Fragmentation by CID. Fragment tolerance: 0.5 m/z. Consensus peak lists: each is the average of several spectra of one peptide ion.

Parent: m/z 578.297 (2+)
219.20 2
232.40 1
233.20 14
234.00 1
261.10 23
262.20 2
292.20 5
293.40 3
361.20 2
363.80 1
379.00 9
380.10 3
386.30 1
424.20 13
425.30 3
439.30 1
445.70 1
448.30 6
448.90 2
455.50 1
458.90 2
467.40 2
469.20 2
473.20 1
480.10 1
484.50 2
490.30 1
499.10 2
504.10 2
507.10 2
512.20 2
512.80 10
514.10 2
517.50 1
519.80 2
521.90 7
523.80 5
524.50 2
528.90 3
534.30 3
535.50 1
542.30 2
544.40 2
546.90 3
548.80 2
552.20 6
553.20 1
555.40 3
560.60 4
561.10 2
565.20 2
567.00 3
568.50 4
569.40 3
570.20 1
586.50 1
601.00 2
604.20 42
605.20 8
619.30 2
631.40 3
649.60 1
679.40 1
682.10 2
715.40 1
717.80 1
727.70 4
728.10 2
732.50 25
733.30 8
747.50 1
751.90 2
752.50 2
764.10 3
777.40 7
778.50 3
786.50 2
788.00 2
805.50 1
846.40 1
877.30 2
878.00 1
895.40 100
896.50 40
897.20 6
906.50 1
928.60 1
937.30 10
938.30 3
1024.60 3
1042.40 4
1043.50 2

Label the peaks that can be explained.
379.00 [y3], 604.20 [y6], 732.50 [y7], 895.40 [y8], 448.30 [y8++], 1042.40 [y9], 261.10 [b2], 424.20 [b3], 552.20 [b4], 777.40 [b7], 937.30 [b8], 534.30 [b4-H2O], 233.20 [a2], 512.80 [b9++ or y9-H2O++], 380.10 [y3 iso1], 425.30 [b3 iso1], 553.20 [b4 iso1], 605.20 [y6 iso1], 778.50 [b7 iso1], 896.50 [y8 iso1], 938.30 [b8 iso1], 1043.50 [y9 iso1]

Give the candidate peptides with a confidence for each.
LFYKPGAC[Carbamidomethyl]SL
Match confidence: 0.99
Not ruled out: none close